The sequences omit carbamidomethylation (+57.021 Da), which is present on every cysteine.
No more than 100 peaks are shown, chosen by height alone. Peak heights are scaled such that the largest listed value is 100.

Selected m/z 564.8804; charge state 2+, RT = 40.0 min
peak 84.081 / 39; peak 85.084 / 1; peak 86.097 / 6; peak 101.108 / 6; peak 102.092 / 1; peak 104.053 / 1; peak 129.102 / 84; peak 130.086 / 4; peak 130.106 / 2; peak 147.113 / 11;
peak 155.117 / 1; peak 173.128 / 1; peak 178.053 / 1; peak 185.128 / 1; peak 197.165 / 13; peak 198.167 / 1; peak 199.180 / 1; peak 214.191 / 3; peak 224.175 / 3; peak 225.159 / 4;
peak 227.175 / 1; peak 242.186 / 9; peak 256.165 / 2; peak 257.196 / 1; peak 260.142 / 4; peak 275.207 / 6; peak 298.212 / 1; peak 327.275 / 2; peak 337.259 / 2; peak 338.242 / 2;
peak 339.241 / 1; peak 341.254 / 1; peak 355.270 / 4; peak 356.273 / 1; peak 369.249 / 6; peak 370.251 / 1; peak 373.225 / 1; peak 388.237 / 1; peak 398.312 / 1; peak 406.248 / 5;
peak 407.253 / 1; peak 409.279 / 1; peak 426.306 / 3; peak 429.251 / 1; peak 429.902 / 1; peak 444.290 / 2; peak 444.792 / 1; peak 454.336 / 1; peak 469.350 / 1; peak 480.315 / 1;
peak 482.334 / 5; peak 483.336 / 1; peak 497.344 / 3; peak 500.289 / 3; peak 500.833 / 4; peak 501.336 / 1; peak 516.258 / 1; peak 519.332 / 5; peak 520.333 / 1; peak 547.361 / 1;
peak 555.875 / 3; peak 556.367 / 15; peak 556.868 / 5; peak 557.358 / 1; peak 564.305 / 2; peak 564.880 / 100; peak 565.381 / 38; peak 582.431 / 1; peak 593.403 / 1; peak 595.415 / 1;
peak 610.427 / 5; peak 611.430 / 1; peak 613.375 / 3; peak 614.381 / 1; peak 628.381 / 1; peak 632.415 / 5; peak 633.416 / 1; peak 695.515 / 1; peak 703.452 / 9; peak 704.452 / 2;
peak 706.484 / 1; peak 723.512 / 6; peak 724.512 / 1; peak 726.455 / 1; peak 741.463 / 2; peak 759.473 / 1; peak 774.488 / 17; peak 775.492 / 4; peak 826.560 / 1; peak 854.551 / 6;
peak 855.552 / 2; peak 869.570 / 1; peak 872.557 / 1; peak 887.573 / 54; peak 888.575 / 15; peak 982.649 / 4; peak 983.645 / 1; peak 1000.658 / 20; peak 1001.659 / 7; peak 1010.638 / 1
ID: KILAAIIMKK - near certain, 99%
PTMs: none
Chemical formula: C53H101N13O11S
Theoretical neutral mass: 1127.7464 Da
Precursor error: -0.2 ppm
Intensity explained: 93%
Bond coverage: 9 of 9
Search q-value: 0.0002
Matched peaks: 84.081 is Imm-K-NH3 | 85.084 is Imm-K-NH3 M+1 | 86.097 is Imm-L/I | 101.108 is a1 | 104.053 is Imm-M | 129.102 is y1-H2O | 130.086 is y1-NH3 | 130.106 is y1-H2O M+1 | 147.113 is y1 | 185.128 is internal LA | 199.180 is internal IL-CO | 214.191 is a2 | 224.175 is b2-H2O | 225.159 is b2-NH3 | 227.175 is internal IL | 242.186 is b2 | 256.165 is internal LAA | 257.196 is y2-H2O | 260.142 is internal MK | 275.207 is y2 | 298.212 is internal ILA | 327.275 is a3 | 337.259 is b3-H2O | 338.242 is b3-NH3 | 355.270 is b3 | 356.273 is b3 M+1 | 369.249 is internal ILAA | 370.251 is internal ILAA M+1 | 373.225 is internal IMK | 388.237 is y3-H2O | 398.312 is a4 | 406.248 is y3 | 407.253 is y3 M+1 | 409.279 is b4-NH3 | 426.306 is b4 | 429.251 is internal AIIM | 444.290 is y8^2+ | 444.792 is y8^2+ M+1 | 469.350 is a5 | 480.315 is b5-NH3 | 497.344 is b5 | 500.833 is y9^2+ | 501.336 is y9^2+ M+1 | 519.332 is y4 | 520.333 is y4 M+1 | 555.875 is precursor-H2O^2+ | 556.367 is precursor-NH3^2+ | 556.868 is precursor-NH3^2+ M+1 | 564.880 is precursor^2+ | 565.381 is precursor^2+ M+1 | 582.431 is a6 | 593.403 is b6-NH3 | 610.427 is b6 | 611.430 is b6 M+1 | 632.415 is y5 | 633.416 is y5 M+1 | 695.515 is a7 | 703.452 is y6 | 704.452 is y6 M+1 | 706.484 is b7-NH3 | 723.512 is b7 | 724.512 is b7 M+1 | 774.488 is y7 | 775.492 is y7 M+1 | 826.560 is a8 | 854.551 is b8 | 855.552 is b8 M+1 | 887.573 is y8 | 888.575 is y8 M+1 | 982.649 is b9 | 983.645 is b9 M+1 | 1000.658 is y9 | 1001.659 is y9 M+1

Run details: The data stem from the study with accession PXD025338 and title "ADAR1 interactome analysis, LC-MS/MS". Sample from Homo sapiens. Experimental condition: strain: HEK-293T; material: cells. Proteins were subjected to digestion with trypsin. Precursors were fragmented using HCD; instrument: Q Exactive.